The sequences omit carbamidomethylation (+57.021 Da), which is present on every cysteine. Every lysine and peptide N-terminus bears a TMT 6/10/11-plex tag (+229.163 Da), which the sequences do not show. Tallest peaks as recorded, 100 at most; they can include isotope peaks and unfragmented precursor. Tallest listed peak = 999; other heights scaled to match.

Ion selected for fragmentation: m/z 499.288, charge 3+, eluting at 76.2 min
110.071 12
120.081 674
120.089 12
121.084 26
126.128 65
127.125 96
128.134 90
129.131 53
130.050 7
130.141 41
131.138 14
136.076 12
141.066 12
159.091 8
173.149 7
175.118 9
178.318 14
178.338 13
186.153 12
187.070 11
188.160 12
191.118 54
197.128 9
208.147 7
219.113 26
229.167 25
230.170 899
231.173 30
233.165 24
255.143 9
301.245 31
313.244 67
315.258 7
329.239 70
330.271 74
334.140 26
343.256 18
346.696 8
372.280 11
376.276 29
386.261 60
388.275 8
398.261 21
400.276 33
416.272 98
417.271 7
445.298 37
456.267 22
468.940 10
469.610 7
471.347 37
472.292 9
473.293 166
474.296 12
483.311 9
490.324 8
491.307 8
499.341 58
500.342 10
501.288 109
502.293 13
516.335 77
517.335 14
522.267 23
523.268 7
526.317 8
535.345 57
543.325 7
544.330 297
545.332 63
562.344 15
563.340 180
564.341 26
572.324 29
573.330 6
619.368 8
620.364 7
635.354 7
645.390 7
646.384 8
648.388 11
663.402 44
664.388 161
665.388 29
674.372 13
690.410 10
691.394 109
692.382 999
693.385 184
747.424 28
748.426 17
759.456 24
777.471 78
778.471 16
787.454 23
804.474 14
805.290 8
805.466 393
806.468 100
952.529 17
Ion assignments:
| m/z | ion |
|---|---|
| 692.38 | b4 |
| 230.17 | cleaved tag |
| 120.08 | Imm-F |
| 805.47 | b5 |
| 544.33 | y3 |
| 693.39 | b4 M+1 |
| 563.34 | b3 |
| 473.29 | y2 |
| 664.39 | a4 |
| 691.39 | y4 |
| 806.47 | b5 M+1 |
| 416.27 | b2 |
| 127.13 | reporter ion |
| 128.13 | reporter ion |
| 777.47 | a5 |
| 329.24 | b1 |
| 126.13 | reporter ion |
| 545.33 | y3 M+1 |
| 535.35 | a3 |
| 191.12 | internal-FA-CO |
| 129.13 | reporter ion |
| 130.14 | reporter ion |
| 301.25 | a1 |
| 231.17 | cleaved tag M+1 |
| 376.28 | y1 |
| 665.39 | a4 M+1 |
| 121.08 | Imm-F M+1 |
| 564.34 | b3 M+1 |
| 219.11 | internal-FA |
| 787.45 | b5-H2O |
| 456.27 | y2-NH3 |
| 398.26 | b2-H2O |
| 952.53 | b6 |
| 778.47 | a5 M+1 |
| 131.14 | reporter ion |
| 674.37 | b4-H2O |
| 474.30 | y2 M+1 |
| 388.28 | a2 |
| 526.32 | y3-H2O |
| 417.27 | b2 M+1 |
Interpretation: VSFELFAD(-h2o)K
Est. probability: 90%
Modified residues: dehydration on D8
Elemental formula: C66[13C]8H112N12[15N]2O18
Monoisotopic mass: 1494.8488 Da
Bond coverage: 8 of 8
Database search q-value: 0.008
Protein match: Peptidyl-prolyl cis-trans isomerase A (PPIA, P62937)
Residues: 20-28

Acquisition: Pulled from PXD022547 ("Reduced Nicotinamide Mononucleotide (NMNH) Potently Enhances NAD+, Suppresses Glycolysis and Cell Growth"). Organism(s): Homo sapiens. Proteins extracted in 8 M urea, reduced, alkylated, trypsin digested 14 h, TMT sixplex labelled, pooled, desalted, HPLC fractionated; nano-LC-MS/MS on Orbitrap Fusion Lumos in data-dependent acquisition. Conditions of this sample: material: cultured cells. Digested with trypsin. Peptides were fragmented with HCD and the spectra were recorded on Orbitrap Fusion Lumos.